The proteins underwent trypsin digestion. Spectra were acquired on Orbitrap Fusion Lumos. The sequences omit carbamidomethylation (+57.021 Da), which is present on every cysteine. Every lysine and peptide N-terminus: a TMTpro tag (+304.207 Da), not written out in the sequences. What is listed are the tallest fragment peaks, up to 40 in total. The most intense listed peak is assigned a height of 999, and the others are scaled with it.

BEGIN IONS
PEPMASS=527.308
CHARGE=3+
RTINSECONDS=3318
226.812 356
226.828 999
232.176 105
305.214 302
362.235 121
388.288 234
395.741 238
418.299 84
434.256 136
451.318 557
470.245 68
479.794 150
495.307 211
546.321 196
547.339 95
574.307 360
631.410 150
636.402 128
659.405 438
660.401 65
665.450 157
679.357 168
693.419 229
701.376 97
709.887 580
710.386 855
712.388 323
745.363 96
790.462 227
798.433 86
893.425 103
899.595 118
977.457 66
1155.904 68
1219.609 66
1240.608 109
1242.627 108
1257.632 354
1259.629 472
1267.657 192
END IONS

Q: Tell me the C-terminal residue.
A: Lysine, K.

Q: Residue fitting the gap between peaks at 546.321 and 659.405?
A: Observed 113.084, residue mass 113.084, matched to leucine or isoleucine (L/I).

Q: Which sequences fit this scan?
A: GPSIMPGGQK
Certainty: 0.99

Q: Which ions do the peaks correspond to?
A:
305.214  whole tag
362.235  b_1
395.741  y_5 2+
451.318  y_1
546.321  b_3
631.410  a_4
636.402  y_3
659.405  b_4
693.419  y_4
790.462  y_5